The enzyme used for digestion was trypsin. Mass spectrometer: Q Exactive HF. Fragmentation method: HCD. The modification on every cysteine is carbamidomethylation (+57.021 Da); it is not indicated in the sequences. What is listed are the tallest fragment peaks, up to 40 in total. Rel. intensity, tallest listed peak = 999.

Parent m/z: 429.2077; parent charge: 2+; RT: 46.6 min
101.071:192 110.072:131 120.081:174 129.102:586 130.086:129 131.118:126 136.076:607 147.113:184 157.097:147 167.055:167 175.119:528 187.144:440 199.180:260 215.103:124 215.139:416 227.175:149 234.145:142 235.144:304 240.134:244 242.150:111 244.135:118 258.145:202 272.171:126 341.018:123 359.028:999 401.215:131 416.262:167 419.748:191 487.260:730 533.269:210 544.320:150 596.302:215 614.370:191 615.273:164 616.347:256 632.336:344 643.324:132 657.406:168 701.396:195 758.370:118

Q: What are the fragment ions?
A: 147.113 is y1, 234.145 is y2, 615.273 is y5, 129.102 is y1-H2O, 130.086 is y1-NH3, 215.139 is a2, 136.076 is Imm-Y

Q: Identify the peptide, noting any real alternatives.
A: LEMSYSK, probability 95%

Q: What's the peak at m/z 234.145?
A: The signal at m/z 234.145 is annotated y2: the last 2 residues (SK), charge 1+.